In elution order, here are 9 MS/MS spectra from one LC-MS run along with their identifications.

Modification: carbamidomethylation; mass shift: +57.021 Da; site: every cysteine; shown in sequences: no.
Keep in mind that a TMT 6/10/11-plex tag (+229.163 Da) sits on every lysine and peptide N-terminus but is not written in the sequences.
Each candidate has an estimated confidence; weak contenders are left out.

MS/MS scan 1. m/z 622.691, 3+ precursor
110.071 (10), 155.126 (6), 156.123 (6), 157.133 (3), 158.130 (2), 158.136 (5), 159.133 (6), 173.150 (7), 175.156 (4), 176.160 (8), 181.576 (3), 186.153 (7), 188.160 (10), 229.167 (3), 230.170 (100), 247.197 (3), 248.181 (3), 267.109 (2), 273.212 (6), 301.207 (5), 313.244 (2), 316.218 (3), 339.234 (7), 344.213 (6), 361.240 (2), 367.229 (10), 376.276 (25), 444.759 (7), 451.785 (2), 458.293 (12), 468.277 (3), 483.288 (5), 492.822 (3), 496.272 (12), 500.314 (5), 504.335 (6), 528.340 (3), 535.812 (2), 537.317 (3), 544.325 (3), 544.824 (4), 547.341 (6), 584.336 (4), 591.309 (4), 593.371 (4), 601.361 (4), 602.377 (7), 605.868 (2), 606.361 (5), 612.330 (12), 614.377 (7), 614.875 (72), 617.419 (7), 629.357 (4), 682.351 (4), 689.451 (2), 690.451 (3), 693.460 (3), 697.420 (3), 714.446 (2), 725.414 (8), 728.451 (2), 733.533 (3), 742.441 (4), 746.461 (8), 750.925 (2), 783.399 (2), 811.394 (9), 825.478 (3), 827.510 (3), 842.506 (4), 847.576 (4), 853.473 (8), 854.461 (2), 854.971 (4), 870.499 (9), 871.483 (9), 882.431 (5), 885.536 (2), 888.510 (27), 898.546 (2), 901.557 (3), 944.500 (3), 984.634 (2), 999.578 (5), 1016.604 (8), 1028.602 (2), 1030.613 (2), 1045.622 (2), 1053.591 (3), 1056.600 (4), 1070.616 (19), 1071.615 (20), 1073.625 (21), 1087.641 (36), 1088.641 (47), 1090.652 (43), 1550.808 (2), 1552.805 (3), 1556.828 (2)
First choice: HEWEAHNKK (prob. 0.90)
Interpreted peaks: y1 +K at 376.276; y2 +K at 733.533; y3 +N at 847.576; y4 +H at 984.634; y4^2 at 492.822; y5^2 +A at 528.340; b1 +H at 367.229; b2 +E at 496.272; b3 +W at 682.351; b4 +E at 811.394; b5 +A at 882.431; a1 at 339.234; a2 at 468.277; a4 at 783.399; immonium H at 110.071; tag ion at 230.170

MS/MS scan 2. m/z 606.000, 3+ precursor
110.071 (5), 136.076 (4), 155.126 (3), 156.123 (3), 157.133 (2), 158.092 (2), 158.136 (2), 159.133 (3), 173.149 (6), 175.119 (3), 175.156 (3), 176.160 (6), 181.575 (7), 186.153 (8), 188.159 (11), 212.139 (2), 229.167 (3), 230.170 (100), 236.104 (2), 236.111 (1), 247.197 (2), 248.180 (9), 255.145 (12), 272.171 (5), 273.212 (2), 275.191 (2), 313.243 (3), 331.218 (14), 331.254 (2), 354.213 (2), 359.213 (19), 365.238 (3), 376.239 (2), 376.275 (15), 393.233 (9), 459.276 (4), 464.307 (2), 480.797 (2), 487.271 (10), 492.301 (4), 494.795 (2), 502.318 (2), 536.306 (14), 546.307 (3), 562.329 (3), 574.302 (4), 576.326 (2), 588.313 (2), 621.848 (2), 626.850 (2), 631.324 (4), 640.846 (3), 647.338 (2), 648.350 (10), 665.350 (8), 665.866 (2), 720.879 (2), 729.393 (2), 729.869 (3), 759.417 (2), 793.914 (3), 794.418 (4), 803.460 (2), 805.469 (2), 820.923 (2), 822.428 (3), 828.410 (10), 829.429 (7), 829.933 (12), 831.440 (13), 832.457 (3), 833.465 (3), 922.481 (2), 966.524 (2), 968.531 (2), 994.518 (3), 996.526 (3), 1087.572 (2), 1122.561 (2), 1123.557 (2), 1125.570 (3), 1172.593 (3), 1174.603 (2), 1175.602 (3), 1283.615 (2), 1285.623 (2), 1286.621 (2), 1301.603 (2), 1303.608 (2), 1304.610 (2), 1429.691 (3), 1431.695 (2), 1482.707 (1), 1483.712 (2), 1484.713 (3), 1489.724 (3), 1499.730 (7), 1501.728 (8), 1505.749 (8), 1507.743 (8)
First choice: EQSGKYECK (prob. 0.99)
Interpreted peaks: y1 +K at 376.275; y2 +C at 536.306; y3 +E at 665.350; y4 +Y at 828.410; y6^2 +GK at 621.848; y8^2 +QS at 729.393; b1 +E at 359.213; b2 +Q at 487.271; b3 +S at 574.302; b4 +G at 631.324; b5^2 +K at 494.795; b6^2 +Y at 576.326; b7^2 +E at 640.846; y3-H2O at 647.338; y8-NH3^2 at 720.879; a1 at 331.218; a2 at 459.276; a3 at 546.307; internal SGK at 502.318; immonium Y at 136.076; tag ion at 230.170

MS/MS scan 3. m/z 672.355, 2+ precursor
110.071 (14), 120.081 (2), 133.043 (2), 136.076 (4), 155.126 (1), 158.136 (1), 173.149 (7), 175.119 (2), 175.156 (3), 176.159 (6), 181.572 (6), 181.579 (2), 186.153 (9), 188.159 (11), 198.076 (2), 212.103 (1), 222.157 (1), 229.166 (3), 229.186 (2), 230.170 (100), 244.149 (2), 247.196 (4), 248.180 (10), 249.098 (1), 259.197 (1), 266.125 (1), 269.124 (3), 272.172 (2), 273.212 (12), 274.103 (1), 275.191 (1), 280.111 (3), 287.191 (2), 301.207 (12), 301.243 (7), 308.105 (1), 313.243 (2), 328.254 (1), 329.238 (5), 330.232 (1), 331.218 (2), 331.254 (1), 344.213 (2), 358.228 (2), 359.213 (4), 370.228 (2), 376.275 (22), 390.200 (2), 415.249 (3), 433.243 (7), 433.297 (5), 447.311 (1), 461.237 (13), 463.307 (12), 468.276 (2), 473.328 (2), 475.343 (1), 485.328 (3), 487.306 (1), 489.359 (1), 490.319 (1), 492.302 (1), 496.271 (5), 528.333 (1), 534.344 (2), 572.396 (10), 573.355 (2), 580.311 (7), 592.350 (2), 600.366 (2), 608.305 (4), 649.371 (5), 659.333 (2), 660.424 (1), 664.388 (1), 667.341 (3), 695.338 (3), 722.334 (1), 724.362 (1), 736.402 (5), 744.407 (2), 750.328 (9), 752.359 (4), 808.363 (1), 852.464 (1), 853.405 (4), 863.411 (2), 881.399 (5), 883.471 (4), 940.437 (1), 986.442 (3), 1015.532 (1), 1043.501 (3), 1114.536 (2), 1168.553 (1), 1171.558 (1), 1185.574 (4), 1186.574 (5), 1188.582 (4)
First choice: ACFSGESK (prob. 0.99)
Interpreted peaks: y1 +K at 376.275; y2 +S at 463.307; y3 +E at 592.350; y4 +G at 649.371; y5 +S at 736.402; y6 +F at 883.471; y7 +C at 1043.501; b1 +A at 301.207; b2 +C at 461.237; b3 +F at 608.305; b4 +S at 695.338; b5 +G at 752.359; b6 +E at 881.399; a1 at 273.212; a2 at 433.243; a3 at 580.311; a4 at 667.341; a5 at 724.362; a6 at 853.405; internal SGE at 274.103; immonium F at 120.081; immonium C(cam) at 133.043; tag ion at 230.170

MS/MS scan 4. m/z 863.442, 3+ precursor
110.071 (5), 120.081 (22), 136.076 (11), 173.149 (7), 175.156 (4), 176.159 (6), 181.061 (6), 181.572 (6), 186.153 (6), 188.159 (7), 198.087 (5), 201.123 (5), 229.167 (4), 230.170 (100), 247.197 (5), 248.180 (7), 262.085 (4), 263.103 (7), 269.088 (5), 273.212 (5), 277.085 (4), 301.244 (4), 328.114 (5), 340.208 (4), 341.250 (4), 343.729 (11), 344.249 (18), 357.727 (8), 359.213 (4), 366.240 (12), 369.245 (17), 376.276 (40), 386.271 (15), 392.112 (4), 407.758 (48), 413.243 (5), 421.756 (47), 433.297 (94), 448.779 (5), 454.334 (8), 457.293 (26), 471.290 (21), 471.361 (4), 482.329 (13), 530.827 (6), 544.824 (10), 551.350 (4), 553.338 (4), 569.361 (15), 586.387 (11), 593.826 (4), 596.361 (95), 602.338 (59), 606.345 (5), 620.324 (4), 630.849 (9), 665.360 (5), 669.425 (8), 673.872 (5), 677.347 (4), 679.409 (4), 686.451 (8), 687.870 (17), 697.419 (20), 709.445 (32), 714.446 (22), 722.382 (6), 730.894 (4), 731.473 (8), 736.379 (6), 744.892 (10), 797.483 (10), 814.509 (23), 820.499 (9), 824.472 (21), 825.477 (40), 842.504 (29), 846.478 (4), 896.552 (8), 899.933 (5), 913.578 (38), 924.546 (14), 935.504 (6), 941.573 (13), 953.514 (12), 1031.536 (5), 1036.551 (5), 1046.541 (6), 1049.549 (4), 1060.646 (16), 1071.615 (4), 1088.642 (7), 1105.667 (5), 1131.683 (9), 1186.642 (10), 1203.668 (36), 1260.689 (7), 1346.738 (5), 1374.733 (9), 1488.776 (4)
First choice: RISQQVFDGNNM(+15.99)EDIYGK (prob. 0.99)
Interpreted peaks: y1 +K at 376.276; y2 +G at 433.297; y3 +Y at 596.361; y4 +I at 709.445; y5 +D at 824.472; y6 +E at 953.514; b1 +R at 386.271; b3 +IS at 586.387; b4 +Q at 714.446; b4^2 at 357.727; b5 +Q at 842.504; b5^2 at 421.756; b6 +V at 941.573; b6^2 at 471.290; b7 +F at 1088.642; b7^2 at 544.824; b8 +D at 1203.668; b8^2 at 602.338; b9 +G at 1260.689; b9^2 at 630.849; b10 +N at 1374.733; b10^2 at 687.870; b11 +N at 1488.776; b11^2 at 744.892; y6-H2O at 935.504; y7-CH4SO at 1036.551; b2-NH3 at 482.329; b3-NH3 at 569.361; b4-NH3 at 697.419; b5-NH3 at 825.477; b5-NH3^2 at 413.243; b6-NH3 at 924.546; b7-NH3 at 1071.615; b8-NH3 at 1186.642; b8-NH3^2 at 593.826; b11-NH3^2 at 736.379; a2 at 471.361; a4 at 686.451; a5 at 814.509; a6 at 913.578; a7 at 1060.646; a10 at 1346.738; internal IS at 201.123; internal NM(+15.99) at 262.085; internal FD at 263.103; internal M(+15.99)E at 277.085; internal M(+15.99)ED at 392.112; immonium F at 120.081; immonium Y at 136.076; tag ion at 230.170

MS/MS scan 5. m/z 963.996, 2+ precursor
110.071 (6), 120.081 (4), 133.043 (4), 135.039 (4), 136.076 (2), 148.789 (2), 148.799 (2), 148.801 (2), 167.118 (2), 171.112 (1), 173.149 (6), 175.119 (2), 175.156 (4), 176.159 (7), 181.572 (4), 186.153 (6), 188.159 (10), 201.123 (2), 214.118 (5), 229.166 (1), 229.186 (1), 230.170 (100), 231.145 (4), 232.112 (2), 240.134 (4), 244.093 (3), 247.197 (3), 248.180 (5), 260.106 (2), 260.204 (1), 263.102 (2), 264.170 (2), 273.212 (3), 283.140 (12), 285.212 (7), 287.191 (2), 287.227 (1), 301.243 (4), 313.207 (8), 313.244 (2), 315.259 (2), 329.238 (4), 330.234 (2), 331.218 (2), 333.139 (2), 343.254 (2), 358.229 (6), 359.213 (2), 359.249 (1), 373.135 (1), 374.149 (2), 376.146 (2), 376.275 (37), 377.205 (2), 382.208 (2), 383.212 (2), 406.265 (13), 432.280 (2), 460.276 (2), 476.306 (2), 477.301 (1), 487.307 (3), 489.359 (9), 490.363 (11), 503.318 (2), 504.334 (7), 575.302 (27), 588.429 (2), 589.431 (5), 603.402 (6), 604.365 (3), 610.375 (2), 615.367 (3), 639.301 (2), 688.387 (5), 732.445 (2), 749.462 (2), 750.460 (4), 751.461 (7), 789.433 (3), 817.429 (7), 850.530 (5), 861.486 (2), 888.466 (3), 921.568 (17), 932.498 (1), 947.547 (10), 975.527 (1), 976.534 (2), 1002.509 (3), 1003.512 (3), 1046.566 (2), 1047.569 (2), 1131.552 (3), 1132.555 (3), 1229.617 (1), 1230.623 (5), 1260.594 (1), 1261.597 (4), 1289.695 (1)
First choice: M(+15.99)FDLEANEEVQK (prob. 0.90)
Interpreted peaks: y1 +K at 376.275; y2 +Q at 504.334; y3 +V at 603.402; y4 +E at 732.445; y5 +E at 861.486; y6 +N at 975.527; y7 +A at 1046.566; b1 +M(+15.99) at 377.205; b3 +FD at 639.301; y1-NH3 at 359.249; y2-NH3 at 487.307; b2-CH4SO at 460.276; b3-CH4SO at 575.302; b4-CH4SO at 688.387; b5-CH4SO at 817.429; b6-CH4SO at 888.466; b7-CH4SO at 1002.509; b8-CH4SO at 1131.552; b9-CH4SO at 1260.594; immonium F at 120.081; tag ion at 230.170; y6 M+1 at 976.534; b7-CH4SO M+1 at 1003.512; y7 M+1 at 1047.569; b8-CH4SO M+1 at 1132.555

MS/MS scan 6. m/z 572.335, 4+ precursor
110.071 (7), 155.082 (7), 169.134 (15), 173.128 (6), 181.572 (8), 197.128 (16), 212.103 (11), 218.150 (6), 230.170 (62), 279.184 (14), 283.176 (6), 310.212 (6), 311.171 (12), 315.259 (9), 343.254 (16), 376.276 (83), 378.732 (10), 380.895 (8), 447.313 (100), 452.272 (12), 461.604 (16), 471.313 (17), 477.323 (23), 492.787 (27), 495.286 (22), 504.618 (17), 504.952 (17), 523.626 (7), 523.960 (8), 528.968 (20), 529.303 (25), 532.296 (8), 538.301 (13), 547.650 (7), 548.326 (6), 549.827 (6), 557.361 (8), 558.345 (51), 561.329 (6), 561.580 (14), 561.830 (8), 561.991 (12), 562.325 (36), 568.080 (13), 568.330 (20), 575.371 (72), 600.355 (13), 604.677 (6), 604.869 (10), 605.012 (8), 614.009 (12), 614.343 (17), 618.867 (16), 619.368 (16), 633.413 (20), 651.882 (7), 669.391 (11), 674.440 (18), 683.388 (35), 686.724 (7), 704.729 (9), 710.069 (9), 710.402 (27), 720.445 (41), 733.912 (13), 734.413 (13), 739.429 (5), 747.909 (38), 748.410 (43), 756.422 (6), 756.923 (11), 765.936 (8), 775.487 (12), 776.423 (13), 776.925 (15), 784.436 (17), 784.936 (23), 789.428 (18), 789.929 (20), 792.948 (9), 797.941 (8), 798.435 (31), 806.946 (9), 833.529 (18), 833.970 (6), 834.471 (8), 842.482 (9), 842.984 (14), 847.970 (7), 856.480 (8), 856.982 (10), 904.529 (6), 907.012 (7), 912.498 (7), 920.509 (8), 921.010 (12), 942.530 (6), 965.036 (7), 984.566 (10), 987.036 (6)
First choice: LQERLDRLEETVQAK (prob. 0.99)
Interpreted peaks: y1 +K at 376.276; y2 +A at 447.313; y3 +Q at 575.371; y4 +V at 674.440; y5 +T at 775.487; y6 +E at 904.529; y9^2 +RLE at 651.882; y11^2 +LD at 765.936; b1 +L at 343.254; b2 +Q at 471.313; b3 +E at 600.355; b4^2 +R at 378.732; b6 +LD at 984.566; b6^2 at 492.787; b7^3 +R at 380.895; b9^3 +LE at 461.604; b10^2 +E at 756.422; b10^3 at 504.618; b11^2 +T at 806.946; b11^3 at 538.301; b12^2 +V at 856.480; b13^2 +Q at 920.509; b13^3 at 614.009; y3-H2O at 557.361; y3-NH3 at 558.345; b4-NH3 at 739.429; b7-H2O^2 at 561.830; b7-NH3^2 at 562.325; b8-NH3^2 at 618.867; b9-NH3^2 at 683.388; b10-NH3^2 at 747.909; b11-H2O^2 at 797.941; b11-NH3^2 at 798.435; b12-NH3^2 at 847.970; a1 at 315.259; parent-NH3^4 at 568.080; tag ion at 230.170; b10^3 M+1 at 504.952; parent-NH3^4 M+1 at 568.330; b13^3 M+1 at 614.343; b8-NH3^2 M+1 at 619.368; b10-NH3^2 M+1 at 748.410; b10^2 M+1 at 756.923; b12^2 M+1 at 856.982; b13^2 M+1 at 921.010

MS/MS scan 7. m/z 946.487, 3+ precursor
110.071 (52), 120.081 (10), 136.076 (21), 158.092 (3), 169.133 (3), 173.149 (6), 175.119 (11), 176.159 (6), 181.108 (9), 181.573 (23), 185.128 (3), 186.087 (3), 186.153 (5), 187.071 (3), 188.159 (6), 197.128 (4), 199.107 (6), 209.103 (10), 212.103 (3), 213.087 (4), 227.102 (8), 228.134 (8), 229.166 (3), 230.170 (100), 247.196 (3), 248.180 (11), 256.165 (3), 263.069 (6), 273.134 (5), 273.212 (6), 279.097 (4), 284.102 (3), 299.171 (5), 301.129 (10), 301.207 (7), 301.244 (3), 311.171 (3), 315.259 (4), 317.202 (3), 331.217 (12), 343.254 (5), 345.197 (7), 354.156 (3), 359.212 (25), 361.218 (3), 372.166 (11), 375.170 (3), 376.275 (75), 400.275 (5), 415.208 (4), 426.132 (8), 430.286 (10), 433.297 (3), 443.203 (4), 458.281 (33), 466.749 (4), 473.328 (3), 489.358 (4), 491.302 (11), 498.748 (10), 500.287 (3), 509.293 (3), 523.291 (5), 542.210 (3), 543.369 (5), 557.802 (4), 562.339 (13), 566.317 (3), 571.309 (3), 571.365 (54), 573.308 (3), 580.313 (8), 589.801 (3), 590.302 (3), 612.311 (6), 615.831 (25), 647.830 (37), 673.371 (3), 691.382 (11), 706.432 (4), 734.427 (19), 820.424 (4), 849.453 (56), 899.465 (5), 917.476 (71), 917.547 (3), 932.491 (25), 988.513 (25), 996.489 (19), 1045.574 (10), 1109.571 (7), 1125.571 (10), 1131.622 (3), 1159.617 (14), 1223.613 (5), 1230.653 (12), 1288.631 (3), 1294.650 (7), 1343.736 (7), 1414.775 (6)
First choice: EVIYDM(+15.99)LNALAAYHAPEEADK (prob. 0.99)
Interpreted peaks: y1 +K at 376.275; y2 +D at 491.302; y3 +A at 562.339; y4 +E at 691.382; y5 +E at 820.424; y6 +P at 917.476; y7 +A at 988.513; y8 +H at 1125.571; y9 +Y at 1288.631; b1 +E at 359.212; b2 +V at 458.281; b3 +I at 571.365; b4 +Y at 734.427; b5 +D at 849.453; b6 +M(+15.99) at 996.489; b7 +L at 1109.571; b8 +N at 1223.613; b9 +A at 1294.650; y4-H2O at 673.371; y6-H2O at 899.465; b6-CH4SO at 932.491; b7-CH4SO at 1045.574; b8-CH4SO at 1159.617; b9-CH4SO at 1230.653; b10-CH4SO at 1343.736; b11-CH4SO at 1414.775; a1 at 331.217; a2 at 430.286; a3 at 543.369; a4 at 706.432; internal NA-CO at 158.092; internal HA-CO at 181.108; internal AL at 185.128; internal NA at 186.087; internal AD at 187.071; internal PE-CO at 199.107; internal HA at 209.103; internal PE at 227.102; internal LN at 228.134; internal ALA at 256.165; internal DM(+15.99) at 263.069; internal YH-CO at 273.134; internal YD at 279.097; internal LNA at 299.171; internal YH at 301.129; internal AYH at 372.166; internal M(+15.99)LN at 375.170; internal YDM(+15.99) at 426.132; internal AAYH at 443.203; internal PEEAD at 542.210; immonium H at 110.071; immonium Y at 136.076; tag ion at 230.170

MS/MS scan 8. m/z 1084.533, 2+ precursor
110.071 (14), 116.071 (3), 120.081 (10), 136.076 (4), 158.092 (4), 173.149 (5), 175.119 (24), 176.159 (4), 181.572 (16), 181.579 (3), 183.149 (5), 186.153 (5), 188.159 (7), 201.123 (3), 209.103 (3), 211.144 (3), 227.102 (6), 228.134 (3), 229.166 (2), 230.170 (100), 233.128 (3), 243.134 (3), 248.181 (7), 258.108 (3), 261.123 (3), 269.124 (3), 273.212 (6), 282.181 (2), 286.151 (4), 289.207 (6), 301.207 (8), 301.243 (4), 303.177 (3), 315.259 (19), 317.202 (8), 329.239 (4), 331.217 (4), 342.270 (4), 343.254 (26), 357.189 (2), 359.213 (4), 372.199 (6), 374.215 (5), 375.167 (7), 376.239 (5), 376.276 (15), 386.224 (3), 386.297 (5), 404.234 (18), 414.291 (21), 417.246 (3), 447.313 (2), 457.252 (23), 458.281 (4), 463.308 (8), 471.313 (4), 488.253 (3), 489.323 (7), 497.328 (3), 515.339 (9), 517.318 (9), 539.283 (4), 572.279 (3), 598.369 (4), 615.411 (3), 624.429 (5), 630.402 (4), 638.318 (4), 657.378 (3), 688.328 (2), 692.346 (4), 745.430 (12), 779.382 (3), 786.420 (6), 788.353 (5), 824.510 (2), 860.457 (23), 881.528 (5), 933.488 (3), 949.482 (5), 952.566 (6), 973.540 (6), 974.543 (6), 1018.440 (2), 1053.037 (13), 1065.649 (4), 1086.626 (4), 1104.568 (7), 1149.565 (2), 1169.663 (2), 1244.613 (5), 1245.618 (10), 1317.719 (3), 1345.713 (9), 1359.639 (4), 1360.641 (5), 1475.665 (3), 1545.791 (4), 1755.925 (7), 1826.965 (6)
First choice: SSLLDDLLTESEDM(+15.99)AQR (prob. 0.99)
Interpreted peaks: y1 +R at 175.119; y2 +Q at 303.177; y3 +A at 374.215; b1 +S at 317.202; b2 +S at 404.234; b3 +L at 517.318; b4 +L at 630.402; b5 +D at 745.430; b6 +D at 860.457; b7 +L at 973.540; b8 +L at 1086.626; y1-NH3 at 158.092; y2-NH3 at 286.151; y3-NH3 at 357.189; y4-CH4SO at 457.252; y5-CH4SO at 572.279; y7-CH4SO at 788.353; y9-CH4SO at 1018.440; y11-CH4SO at 1244.613; y12-CH4SO at 1359.639; b2-H2O at 386.224; b9-H2O at 1169.663; a1 at 289.207; a2 at 376.239; a3 at 489.323; tag ion at 230.170; b7 M+1 at 974.543; y12-CH4SO M+1 at 1360.641

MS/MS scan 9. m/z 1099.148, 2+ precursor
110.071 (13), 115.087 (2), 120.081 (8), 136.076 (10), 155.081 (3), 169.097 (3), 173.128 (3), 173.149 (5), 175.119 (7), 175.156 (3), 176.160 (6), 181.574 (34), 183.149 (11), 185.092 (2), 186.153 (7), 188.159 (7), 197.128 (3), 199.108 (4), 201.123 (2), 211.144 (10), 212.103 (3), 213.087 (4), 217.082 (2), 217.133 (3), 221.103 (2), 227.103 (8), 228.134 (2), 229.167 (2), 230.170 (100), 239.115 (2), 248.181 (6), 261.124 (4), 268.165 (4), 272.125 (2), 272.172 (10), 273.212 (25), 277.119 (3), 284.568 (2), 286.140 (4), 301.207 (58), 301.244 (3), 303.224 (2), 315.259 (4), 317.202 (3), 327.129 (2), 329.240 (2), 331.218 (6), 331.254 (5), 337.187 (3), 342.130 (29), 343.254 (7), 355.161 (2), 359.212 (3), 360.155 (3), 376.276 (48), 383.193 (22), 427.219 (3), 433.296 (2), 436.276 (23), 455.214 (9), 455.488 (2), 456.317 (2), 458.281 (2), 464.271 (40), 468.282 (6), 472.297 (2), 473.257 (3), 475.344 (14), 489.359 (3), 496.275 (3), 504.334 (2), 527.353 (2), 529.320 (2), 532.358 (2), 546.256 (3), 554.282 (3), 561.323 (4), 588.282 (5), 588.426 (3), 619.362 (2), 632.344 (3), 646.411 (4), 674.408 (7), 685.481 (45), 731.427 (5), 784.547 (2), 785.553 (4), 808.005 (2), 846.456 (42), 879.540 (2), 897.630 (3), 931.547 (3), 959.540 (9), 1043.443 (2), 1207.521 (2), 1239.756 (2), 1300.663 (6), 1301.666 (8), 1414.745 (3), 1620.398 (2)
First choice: AYPLGDIPEDLVPLVK (prob. 0.99)
Interpreted peaks: y1 +K at 376.276; y2 +V at 475.344; y3 +L at 588.426; y4 +P at 685.481; y5 +V at 784.547; y6 +L at 897.630; b1 +A at 301.207; b2 +Y at 464.271; b3 +P at 561.323; b4 +L at 674.408; b5 +G at 731.427; b6 +D at 846.456; b7 +I at 959.540; b10 +PED at 1300.663; a1 at 273.212; a2 at 436.276; a4 at 646.411; a7 at 931.547; internal PL-CO at 183.149; internal VP at 197.128; internal PE-CO at 199.108; internal PL at 211.144; internal PE at 227.103; internal YP at 261.124; internal PLG at 268.165; internal LGD at 286.140; internal PED at 342.130; internal PLGD at 383.193; internal DIPE at 455.214; internal PLGDI at 496.275; internal PEDLV at 554.282; immonium Y at 136.076; tag ion at 230.170; b10 M+1 at 1301.666

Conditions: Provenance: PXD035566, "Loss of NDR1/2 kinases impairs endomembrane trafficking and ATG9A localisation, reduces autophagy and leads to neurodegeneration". organism=Mus musculus. Experimental condition: strain: C57BL/6J background; material: hippocampus; time: postnatal day 20; extract: total proteome (phospho-enrichment flow-through), high-pH reversed-phase fraction; tmt mix: 5 control and 5 Ndr1/2 double knockout hippocampi; fraction: high-pH fraction 4. Enzyme: trypsin. Note that the data were acquired on Orbitrap Eclipse with HCD fragmentation.